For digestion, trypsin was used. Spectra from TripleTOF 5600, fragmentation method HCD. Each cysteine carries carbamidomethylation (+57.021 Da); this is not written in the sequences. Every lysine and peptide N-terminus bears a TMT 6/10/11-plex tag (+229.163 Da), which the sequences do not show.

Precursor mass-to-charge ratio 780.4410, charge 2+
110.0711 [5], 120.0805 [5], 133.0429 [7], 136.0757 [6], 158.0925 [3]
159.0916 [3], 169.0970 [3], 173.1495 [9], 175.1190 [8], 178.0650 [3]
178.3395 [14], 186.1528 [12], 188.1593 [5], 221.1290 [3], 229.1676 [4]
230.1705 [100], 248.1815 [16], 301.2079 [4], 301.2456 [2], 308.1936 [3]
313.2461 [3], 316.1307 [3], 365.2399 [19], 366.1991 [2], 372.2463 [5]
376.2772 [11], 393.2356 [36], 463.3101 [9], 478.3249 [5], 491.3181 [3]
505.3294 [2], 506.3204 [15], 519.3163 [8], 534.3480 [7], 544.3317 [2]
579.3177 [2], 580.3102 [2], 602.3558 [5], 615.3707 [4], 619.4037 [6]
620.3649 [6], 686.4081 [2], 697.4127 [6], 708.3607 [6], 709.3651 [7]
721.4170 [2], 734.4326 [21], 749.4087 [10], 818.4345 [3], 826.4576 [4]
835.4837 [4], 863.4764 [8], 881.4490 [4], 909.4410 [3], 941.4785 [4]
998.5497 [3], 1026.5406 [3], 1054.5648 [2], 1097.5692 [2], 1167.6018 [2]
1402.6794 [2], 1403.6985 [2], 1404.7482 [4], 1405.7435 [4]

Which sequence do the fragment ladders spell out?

The precursor's neutral mass is 1558.867 Da, given m/z 780.4410 and charge 2+.

y ladder, read from the C-terminal end, beginning with water plus a proton (19.018):
y1 376.2772: +357.2594 = K(+229.16)
y2 463.3101: +87.0329 = S
y3 534.3480: +71.0379 = A
y4 697.4127: +163.0647 = Y
y5 826.4576: +129.0449 = E
y6 941.4785: +115.0209 = D
y7 1054.5648: +113.0863 = L/I
Difference between MH+ and the last y ion: 505.31 = a gap consistent with L/I + Y, after taking off the terminal +229.16

b ions, from the N-terminus, starting at a proton (1.007):
b1 393.2356: +392.2283 = Y with the terminal +229.16
b2 506.3204: +113.0848 = L/I
b3 619.4037: +113.0833 = L/I
b4 734.4326: +115.0289 = D
b5 863.4764: +129.0438 = E
b6 1026.5406: +163.0642 = Y
b7 1097.5692: +71.0286 = A
Last b -> MH+ - H2O (whole peptide): 444.29 = a gap consistent with K(+229.16) + S

We match the spectrum to YLLDEYASK, calculated mass 1558.865 Da. The mass differences alone cannot distinguish L from I.

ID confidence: 0.99
Interpreted peaks: 230.1705 is intact tag; 393.2356 is b1; 734.4326 is b4; 365.2399 is a1; 506.3204 is b2; 376.2772 is y1; 463.3101 is y2; 863.4764 is b5; 534.3480 is y3; 619.4037 is b3; 697.4127 is y4; 136.0757 is imm(Y); 478.3249 is a2; 826.4576 is y5; 941.4785 is y6; 835.4837 is a5; 998.5497 is a6; 1026.5406 is b6; 1097.5692 is b7; 1054.5648 is y7